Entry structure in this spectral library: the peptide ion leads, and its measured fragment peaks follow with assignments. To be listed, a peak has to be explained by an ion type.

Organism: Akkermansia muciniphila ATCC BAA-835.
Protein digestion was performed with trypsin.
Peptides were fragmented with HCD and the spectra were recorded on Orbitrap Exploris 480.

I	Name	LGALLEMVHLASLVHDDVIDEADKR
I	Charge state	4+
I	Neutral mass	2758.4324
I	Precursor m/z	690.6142
M/Z	height	annotation
110.07	38.0	imm(H)
143.12	17.7	a2
171.11	85.7	b2
175.12	18.0	y1
242.15	100.0	b3
303.21	99.7	y2
327.24	30.7	a4
355.23	26.9	b4
618.32	25.6	y5
645.00	22.9	y17^3
656.81	51.2	y11^2
721.70	15.3	y19^3
733.35	35.9	y6
764.72	35.3	y20^3
802.41	73.7	y21^3
806.40	16.1	y14^2
840.11	35.6	y22^3
841.92	36.0	y15^2
846.43	36.9	y7
863.79	32.1	y23^3
882.79	66.2	y24^3
898.47	35.9	y16^2
945.50	15.8	y8
966.99	70.8	y17^2
1016.53	23.3	y18^2
1060.53	23.6	y9
1082.06	23.9	y19^2
1146.57	30.5	y20^2
1175.55	29.8	y10
1312.61	18.7	y11
Assignment confidence: secure, 99%

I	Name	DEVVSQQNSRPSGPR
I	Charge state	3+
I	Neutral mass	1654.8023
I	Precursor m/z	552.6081
M/Z	height	annotation
171.15	3.9	internal VV-28
175.12	2.8	y1
199.14	2.0	internal VV
217.08	23.0	a2
245.08	45.6	b2
344.14	14.1	b3
398.22	3.0	y4-18
435.73	2.0	y8^2
499.76	6.2	y9^2
513.28	5.9	y5
555.28	2.1	y10-17^2
563.79	10.5	y10^2
598.30	2.3	y11-18^2
598.79	4.4	y11-17^2
607.30	97.0	y11^2
647.83	3.3	y12-18^2
648.33	5.6	y12-17^2
656.84	100.0	y12^2
697.86	1.8	y13-17^2
706.37	46.7	y13^2
853.43	2.0	y8-17
981.49	2.3	y9-17
Assignment confidence: secure, 99%

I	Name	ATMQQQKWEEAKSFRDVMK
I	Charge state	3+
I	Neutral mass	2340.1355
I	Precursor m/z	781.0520
M/Z	height	annotation
104.05	56.8	imm(M)
129.10	100.0	y1-18
130.09	20.0	y1-17
145.10	28.3	a2
147.11	51.8	y1
173.09	37.0	b2
260.11	25.5	internal MQ
278.15	24.9	y2
432.19	21.0	b4
541.29	36.7	y9^2
723.69	58.2	y17^3
757.37	53.4	y18^3
763.37	37.3	y12^2
775.06	49.0	prec-18^3
775.39	91.3	prec-17^3
827.43	34.6	y13^2
882.45	74.9	y7
891.45	28.3	y14^2
946.97	47.2	y15-17^2
955.48	38.8	y15^2
1002.48	24.7	b8
1010.53	29.6	y8
1011.01	30.0	y16-17^2
1019.52	41.4	y16^2
1085.03	33.4	y17^2
1085.53	69.3	y17^2 iso1
Assignment confidence: secure, 99%